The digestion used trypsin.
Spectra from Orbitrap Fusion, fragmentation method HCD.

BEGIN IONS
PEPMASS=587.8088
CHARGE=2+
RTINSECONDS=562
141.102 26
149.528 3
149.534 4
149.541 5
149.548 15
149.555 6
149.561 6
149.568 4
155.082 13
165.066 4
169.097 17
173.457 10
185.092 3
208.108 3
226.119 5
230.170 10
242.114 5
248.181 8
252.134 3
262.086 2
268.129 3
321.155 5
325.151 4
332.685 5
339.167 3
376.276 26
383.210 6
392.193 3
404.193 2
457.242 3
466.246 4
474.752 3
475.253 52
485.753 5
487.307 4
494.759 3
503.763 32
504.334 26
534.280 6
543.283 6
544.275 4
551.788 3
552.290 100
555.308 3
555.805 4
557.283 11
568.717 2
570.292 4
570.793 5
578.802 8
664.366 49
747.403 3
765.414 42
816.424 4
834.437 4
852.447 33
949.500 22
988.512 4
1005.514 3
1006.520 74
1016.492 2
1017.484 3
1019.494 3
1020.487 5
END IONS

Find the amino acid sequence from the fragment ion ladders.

Taking the precursor at m/z 587.8088 with its charge of 2+, we get a neutral mass of 1173.603 Da.

With water plus a proton (19.018) as the starting point, the y ladder from the C-terminus reads:
y1 376.276: +357.258 = K(+229.16)
y2 504.334: +128.058 = Q
y3 664.366: +160.032 = C(+57.02)
y4 765.414: +101.048 = T
y5 852.447: +87.033 = S
y6 949.500: +97.053 = P
y7 1006.520: +57.020 = G
From the last y ion up to MH+: 168.09 = a gap, perhaps A + P

The b series goes from the N-terminus, and its starting value is a proton (1.007):
b2 169.097: +168.090 = a gap, perhaps A + P
b3 226.119: +57.022 = G

Partial sequence: {168.090}GPSTC(cam)QK(tmt).

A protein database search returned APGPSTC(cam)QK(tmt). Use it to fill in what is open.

168.090 Da is AP, whose residues add up to 168.090.
Whole peptide: calculated 1173.601 Da, measured 1173.603.

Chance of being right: 0.99
Peak labels: {"141.102": "a2", "155.082": "int(PG)", "169.097": "b2", "185.092": "int(PS)", "208.108": "b3-H2O", "226.119": "b3", "230.170": "tag ion", "242.114": "int(GPS)", "252.134": "int(PGP)", "262.086": "int(TC(cam))", "339.167": "int(PGPS)", "376.276": "y1", "383.210": "y4++", "392.193": "b5-H2O", "466.246": "y6-H2O++", "475.253": "y6++", "487.307": "y2-NH3", "494.759": "y7-H2O++", "503.763": "y7++", "504.334": "y2", "543.283": "y8-H2O++", "552.290": "y8++", "578.802": "precursor-H2O++", "664.366": "y3", "747.403": "y4-H2O", "765.414": "y4", "834.437": "y5-H2O", "852.447": "y5", "949.500": "y6", "988.512": "y7-H2O", "1006.520": "y7"}